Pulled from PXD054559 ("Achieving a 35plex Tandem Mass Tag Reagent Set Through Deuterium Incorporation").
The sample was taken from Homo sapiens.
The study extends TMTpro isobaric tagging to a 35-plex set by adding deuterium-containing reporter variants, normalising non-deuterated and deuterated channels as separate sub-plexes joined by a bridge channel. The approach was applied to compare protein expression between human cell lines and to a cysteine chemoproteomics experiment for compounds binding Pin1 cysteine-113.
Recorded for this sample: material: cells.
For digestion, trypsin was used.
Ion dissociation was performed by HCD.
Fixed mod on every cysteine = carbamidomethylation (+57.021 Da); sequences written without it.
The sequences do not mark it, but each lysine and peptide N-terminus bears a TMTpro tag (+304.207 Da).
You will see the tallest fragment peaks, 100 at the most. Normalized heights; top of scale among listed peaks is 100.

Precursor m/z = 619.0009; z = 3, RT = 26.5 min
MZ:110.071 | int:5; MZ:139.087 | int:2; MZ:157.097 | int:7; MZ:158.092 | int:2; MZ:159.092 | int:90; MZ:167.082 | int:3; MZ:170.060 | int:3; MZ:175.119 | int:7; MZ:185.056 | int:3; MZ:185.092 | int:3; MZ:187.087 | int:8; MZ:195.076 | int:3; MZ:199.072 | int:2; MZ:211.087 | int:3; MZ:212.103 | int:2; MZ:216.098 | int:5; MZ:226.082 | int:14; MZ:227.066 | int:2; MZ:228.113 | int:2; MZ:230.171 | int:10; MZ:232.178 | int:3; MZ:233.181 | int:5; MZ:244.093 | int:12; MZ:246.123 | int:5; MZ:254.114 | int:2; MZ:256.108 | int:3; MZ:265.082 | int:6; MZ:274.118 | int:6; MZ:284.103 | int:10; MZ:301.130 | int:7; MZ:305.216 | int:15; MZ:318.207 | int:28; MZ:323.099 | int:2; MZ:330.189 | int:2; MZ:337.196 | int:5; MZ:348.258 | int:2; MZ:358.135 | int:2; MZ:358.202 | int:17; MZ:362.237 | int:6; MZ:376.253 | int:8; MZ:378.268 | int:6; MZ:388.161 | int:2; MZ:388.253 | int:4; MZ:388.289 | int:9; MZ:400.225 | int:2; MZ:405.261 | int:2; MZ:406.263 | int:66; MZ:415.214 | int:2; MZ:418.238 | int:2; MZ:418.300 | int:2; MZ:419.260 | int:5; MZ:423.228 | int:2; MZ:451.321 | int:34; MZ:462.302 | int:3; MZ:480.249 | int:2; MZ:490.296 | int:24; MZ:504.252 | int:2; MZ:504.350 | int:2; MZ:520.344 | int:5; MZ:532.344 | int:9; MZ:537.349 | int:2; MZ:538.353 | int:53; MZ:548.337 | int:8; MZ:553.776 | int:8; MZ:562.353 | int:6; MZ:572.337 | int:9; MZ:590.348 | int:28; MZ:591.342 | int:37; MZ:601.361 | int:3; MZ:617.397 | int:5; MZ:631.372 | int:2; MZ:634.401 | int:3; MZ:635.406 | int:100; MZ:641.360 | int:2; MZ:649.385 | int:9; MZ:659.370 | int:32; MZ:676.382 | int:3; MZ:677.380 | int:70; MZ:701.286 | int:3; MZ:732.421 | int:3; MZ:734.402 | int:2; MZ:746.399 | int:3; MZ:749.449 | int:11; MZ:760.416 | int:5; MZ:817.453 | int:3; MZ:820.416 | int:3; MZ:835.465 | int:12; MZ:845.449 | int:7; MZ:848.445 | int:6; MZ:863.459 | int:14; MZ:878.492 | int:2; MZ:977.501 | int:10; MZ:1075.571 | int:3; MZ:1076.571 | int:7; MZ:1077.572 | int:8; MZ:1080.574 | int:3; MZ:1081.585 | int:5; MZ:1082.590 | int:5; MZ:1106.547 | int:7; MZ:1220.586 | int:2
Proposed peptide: TPSSWNENPSK [near certain]
PTMs: only the fixed ones; Elemental formula: C69[13C]14H129N17[15N]4O26; Calculated mass: 1853.9769 Da; Precursor mass error: +2.2 ppm; Backbone bonds with an ion: 9 of 10; Protein match: Trinucleotide repeat-containing gene 6B protein (TNRC6B, Q9UPQ9); Position in protein: 718-728; Taxon: Homo sapiens
Annotated peaks:
- 451.321: y1+
- 538.353: y2+
- 635.406: y3+
- 318.207: y3++
- 749.449: y4+
- 878.492: y5+
- 406.263: b1+
- 590.348: b3+
- 677.380: b4+
- 863.459: b5+
- 977.501: b6+
- 1106.547: b7+
- 1220.586: b8+
- 520.344: y2-H2O+
- 617.397: y3-H2O+
- 732.421: y4-NH3+
- 572.337: b3-H2O+
- 659.370: b4-H2O+
- 845.449: b5-H2O+
- 378.268: a1+
- 562.353: a3+
- 649.385: a4+
- 835.465: a5+
- 157.097: internal-PS-CO
- 167.082: internal-PS-H2O
- 185.092: internal-PS
- 212.103: internal-NP
- 216.098: internal-NE-CO
- 226.082: internal-NE-H2O
- 244.093: internal-NE
- 246.123: internal-SW-CO
- 256.108: internal-SW-H2O
- 274.118: internal-SW
- 301.130: internal-WN
- 358.135: internal-NEN
- 388.161: internal-SWN
- 701.286: internal-PSSWNE
- 159.092: Imm-W
- 305.216: cleaved tag